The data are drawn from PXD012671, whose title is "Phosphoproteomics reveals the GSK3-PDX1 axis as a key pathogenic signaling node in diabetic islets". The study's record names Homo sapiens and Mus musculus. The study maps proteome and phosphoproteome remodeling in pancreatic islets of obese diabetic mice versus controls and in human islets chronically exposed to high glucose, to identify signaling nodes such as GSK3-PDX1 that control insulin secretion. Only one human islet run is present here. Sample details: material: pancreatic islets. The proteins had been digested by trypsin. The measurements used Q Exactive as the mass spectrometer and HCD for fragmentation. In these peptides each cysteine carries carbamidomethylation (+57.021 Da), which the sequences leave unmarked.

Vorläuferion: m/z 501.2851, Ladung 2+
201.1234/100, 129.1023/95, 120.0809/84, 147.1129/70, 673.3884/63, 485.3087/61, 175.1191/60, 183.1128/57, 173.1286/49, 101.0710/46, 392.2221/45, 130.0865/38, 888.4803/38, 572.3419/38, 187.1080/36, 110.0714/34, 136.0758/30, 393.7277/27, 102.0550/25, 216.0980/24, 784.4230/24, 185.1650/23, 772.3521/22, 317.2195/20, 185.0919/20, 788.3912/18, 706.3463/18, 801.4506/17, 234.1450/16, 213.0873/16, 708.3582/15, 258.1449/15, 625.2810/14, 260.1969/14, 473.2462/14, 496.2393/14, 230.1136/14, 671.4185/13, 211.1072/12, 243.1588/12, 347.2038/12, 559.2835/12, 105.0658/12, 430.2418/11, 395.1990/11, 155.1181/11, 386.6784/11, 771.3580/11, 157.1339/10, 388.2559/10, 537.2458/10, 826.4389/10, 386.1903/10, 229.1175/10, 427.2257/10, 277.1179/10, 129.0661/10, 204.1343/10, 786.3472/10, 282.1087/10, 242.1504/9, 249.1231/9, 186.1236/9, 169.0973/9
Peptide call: LSQTSPAGLK
Posterior probability: 0.99
Elemental formula: C43H76N12O15
Calculated monoisotopic mass: 1000.5553 Da
Explained intensity: 55%
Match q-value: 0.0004
Stretches of unproven order: none
Labelled peaks: y1 (147.1129), y2 (260.1969), y3 (317.2195), y4 (388.2559), y5 (485.3087), y5^2+ (243.1588), y6 (572.3419), y7 (673.3884), y8 (801.4506), y9 (888.4803), b2 (201.1234), y1-18 (129.1023), y1-17 (130.0865), y8-17 (784.4230), y8-18^2+ (392.2221), b2-18 (183.1128), a2 (173.1286), internal AG (129.0661), internal PA (169.0973), internal SP (185.0919), internal SQ (216.0980), internal QT (230.1136), internal AGL (242.1504), Q immonium (101.0710)